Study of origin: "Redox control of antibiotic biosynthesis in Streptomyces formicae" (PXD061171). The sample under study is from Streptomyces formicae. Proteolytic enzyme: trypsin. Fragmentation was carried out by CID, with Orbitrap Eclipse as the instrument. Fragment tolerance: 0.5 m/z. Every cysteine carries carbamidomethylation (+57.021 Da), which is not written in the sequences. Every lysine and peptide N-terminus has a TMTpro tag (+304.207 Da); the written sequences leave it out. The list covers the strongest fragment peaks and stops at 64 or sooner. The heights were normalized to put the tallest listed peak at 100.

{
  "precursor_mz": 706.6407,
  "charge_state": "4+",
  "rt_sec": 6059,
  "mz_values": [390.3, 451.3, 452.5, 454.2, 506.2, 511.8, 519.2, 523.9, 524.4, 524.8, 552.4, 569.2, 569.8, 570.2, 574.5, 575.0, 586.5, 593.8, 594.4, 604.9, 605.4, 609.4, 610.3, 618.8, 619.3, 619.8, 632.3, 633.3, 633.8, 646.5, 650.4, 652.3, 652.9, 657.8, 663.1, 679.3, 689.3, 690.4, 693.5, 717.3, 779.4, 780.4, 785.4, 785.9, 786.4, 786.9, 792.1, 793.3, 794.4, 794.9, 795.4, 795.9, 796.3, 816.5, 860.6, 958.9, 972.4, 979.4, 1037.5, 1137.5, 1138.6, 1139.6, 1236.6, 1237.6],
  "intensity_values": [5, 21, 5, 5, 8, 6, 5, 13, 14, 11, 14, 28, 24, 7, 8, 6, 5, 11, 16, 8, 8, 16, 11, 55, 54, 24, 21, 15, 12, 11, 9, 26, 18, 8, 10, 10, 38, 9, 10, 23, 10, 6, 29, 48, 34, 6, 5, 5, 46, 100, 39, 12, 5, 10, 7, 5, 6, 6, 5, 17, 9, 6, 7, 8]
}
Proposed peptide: DVLFQDDVPDIPVTVAWGTK [firm, 99%]
Elemental formula: C118[13C]14H205N25[15N]4O38
Theoretical neutral mass: 2822.5351 Da
Explained intensity: 35%
Bonds covered: 11 of 19
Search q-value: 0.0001
Stretches of unproven order: D1-V2, P9-V15
Ion assignments:
m/z 451.3: y1
m/z 452.5: y1 13C
m/z 519.2: b2
m/z 552.4: y2
m/z 609.4: y3
m/z 618.8: b8++
m/z 632.3: b3
m/z 779.4: b4
m/z 780.4: b4 13C
m/z 785.4: y12-H2O++
m/z 794.9: y12++
m/z 795.4: y4
m/z 958.9: y15++
m/z 979.4: b15++
m/z 1137.5: b7
m/z 1138.6: b7 13C
m/z 1236.6: b8